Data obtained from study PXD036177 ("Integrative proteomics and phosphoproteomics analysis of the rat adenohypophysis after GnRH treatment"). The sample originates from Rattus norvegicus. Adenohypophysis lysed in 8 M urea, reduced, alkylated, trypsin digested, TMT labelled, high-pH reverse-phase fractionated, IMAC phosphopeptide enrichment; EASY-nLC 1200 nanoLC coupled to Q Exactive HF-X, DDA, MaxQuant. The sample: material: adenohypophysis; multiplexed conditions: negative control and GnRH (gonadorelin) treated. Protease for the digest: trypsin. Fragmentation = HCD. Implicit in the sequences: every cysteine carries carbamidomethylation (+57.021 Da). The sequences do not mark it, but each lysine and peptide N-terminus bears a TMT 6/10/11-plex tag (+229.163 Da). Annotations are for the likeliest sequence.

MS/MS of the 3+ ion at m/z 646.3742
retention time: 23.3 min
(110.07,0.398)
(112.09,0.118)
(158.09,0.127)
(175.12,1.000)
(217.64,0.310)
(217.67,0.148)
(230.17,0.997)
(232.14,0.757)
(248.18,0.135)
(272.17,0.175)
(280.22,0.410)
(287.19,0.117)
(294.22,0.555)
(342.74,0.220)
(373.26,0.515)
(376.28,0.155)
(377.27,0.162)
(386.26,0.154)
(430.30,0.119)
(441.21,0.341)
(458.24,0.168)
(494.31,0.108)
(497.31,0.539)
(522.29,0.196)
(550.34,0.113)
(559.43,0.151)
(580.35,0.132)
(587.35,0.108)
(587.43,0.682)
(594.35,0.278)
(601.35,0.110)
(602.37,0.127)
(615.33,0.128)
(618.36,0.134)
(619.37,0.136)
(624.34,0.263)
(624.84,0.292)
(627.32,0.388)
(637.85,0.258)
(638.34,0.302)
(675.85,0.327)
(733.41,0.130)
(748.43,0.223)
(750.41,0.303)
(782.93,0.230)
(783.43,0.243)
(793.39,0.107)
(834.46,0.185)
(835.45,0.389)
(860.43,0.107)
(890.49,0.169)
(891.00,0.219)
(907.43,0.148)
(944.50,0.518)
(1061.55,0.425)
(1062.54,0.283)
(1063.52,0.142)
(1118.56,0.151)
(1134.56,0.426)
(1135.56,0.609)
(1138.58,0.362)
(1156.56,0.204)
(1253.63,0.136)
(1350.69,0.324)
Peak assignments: 110.07 -> imm H; 112.09 -> imm R-17; 158.09 -> y1-17; 175.12 -> y1; 230.17 -> cleaved tag; 294.22 -> b1^2+; 342.74 -> b2^2+; 373.26 -> y3; 497.31 -> b5^2+; 559.43 -> a1; 587.35 -> y5; 587.43 -> b1; 594.35 -> b7^2+; 627.32 -> y11^2+; 675.85 -> y12^2+; 750.41 -> y6; 782.93 -> b10^2+; 783.43 -> b10^2+ 13C; 944.50 -> y8; 1138.58 -> y10-18; 1156.56 -> y10; 1253.63 -> y11; 1350.69 -> y12
What it could be: {"KPPPDGHYVDVVR": "firm"}
PTMs: only the fixed ones
Precursor error: +3.7 ppm
Matched intensity: 49%
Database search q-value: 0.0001
Precursor neutral mass: 1936.101 Da
Order not shown by the fragments: P4-D5, G6-H7, V9-D10